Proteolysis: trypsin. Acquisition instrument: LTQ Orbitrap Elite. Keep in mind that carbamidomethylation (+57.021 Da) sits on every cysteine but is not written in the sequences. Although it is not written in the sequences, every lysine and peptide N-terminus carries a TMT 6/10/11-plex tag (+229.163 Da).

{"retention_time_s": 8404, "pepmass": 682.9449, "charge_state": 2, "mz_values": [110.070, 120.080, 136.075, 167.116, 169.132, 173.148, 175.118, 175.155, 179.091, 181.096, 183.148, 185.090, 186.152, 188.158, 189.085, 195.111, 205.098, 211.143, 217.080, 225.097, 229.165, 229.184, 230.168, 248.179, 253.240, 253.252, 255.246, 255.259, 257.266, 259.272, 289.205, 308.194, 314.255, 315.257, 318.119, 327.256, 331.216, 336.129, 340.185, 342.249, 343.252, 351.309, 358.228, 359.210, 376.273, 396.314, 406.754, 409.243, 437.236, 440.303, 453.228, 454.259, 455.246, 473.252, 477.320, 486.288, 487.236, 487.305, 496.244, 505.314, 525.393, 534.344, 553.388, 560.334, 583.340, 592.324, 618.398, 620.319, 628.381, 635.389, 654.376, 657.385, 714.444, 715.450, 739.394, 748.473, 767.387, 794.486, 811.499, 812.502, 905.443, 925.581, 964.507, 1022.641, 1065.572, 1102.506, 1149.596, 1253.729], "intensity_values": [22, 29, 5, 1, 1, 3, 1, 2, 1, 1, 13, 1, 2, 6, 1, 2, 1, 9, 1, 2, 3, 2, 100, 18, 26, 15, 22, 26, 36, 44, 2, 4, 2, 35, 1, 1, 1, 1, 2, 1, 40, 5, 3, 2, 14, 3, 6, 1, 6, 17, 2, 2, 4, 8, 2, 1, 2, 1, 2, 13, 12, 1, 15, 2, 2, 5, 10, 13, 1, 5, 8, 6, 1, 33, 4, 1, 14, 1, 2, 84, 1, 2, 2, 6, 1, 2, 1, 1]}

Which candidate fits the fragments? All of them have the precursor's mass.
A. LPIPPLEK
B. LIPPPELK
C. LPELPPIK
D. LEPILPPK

A, that is, LPIPPLEK.

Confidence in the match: confident, 99%
Peak annotations: 230.168 = intact tag | 812.502 = y5 | 343.252 = b1 | 315.257 = a1 | 715.450 = y4 | 440.303 = b2 | 553.388 = b3 | 376.273 = y1 | 505.314 = y2 | 525.393 = a3 | 618.398 = y3 | 406.754 = y5^2 | 437.236 = internal-PPLE | 1022.641 = y7 | 308.194 = internal-PIP | 358.228 = y4^2 | 925.581 = y6 | 340.185 = internal-PLE | 794.486 = y5-H2O | 487.305 = y2-H2O